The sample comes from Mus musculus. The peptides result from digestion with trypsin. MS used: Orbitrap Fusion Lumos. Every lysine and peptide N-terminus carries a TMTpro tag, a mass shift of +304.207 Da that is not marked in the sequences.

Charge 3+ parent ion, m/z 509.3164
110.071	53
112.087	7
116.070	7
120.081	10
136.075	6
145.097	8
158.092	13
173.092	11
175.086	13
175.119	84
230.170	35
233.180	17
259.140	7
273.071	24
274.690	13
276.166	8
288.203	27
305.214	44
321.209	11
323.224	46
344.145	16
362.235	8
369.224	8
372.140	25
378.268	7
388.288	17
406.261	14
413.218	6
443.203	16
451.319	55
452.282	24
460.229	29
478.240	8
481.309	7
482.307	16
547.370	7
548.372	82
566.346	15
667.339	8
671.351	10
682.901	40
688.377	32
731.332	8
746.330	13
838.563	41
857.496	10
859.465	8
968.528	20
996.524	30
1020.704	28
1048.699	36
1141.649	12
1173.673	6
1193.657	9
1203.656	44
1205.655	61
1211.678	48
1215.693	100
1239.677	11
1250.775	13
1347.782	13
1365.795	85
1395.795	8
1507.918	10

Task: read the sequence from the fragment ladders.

The neutral mass of the precursor (m/z 509.3164, 3+) is 1524.927 Da.

In the y series, reading runs from the C-terminus and begins at water plus a proton (19.018):
y1 175.119: +156.101 = R
y2 276.166: +101.047 = T
y? 478.240: +202.074 = a gap consistent with A + M, or C + V, or D + S
y? 688.377: +210.137 = a gap consistent with L/I + P
The gap from the last y ion to the whole peptide (MH+) is 837.56, which corresponds to a gap consistent with K(+304.21) + T, after taking off the terminal +304.21

Starting from a proton (1.007), the b series reads from the N-terminus:
b1 406.261: +405.254 = T with the terminal +304.21
b2 838.563: +432.302 = K(+304.21)
b4 1048.699: +210.136 = a gap consistent with L/I + P
b? 1250.775: +202.076 = a gap consistent with A + M, or C + V, or D + S, or T + T
Final b -> MH+ less water: 257.15 = a gap consistent with R + T

So far the sequence reads TK(210.136 Da)(202.076 Da)TR, with masses in place of the unread parts.

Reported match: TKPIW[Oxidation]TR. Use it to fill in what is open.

Gap 210.136 -> PI (210.137)
Gap 202.076 -> W[Oxidation] (202.074)
The peptide's calculated mass is 1524.927 Da.

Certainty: 90%
Marked peaks: {"immonium R-NH3": 112.087, "y1-NH3": 158.092, "y1": 175.119, "y2-NH3": 259.140, "y2": 276.166, "tag ion": 305.214, "a1": 378.268, "b1": 406.261, "internal PIW[Oxidation]": 413.218, "y3-H2O": 460.229, "y3": 478.240, "y5-NH3": 671.351, "y5": 688.377, "b2": 838.563, "a4": 1020.704, "b4": 1048.699, "b5": 1250.775}